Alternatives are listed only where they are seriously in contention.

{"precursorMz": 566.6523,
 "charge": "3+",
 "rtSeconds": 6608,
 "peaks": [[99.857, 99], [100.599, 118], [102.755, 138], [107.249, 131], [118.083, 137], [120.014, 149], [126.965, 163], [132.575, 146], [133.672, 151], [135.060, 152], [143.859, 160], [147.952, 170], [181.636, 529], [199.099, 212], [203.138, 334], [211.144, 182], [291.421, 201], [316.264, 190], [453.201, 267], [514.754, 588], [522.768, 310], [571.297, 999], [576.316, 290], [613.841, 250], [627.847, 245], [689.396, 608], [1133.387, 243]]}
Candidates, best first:
- IPEVHIPEEPILQLA [low]
- IPEVHIPEEPLLQLA [low]
Leucine and isoleucine cannot be told apart here.
Measured neutral mass: 1696.935 Da
Peaks accounted for for the first candidate: 203.138 = y2, 211.144 = b2, 453.201 = PEEP internal, 522.768 = b9++, 571.297 = b10++, 576.316 = b5, 627.847 = b11++, 689.396 = b6

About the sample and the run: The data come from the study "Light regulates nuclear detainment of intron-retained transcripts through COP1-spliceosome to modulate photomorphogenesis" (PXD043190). The sample under study is from Arabidopsis thaliana. Sample conditions: genotype: DCS2 overexpression (YFP tag); treatment: immunoprecipitation bait DCS2 (YFP tag). The protease used was trypsin. The instrument in this experiment was Orbitrap Fusion; ions were fragmented by HCD.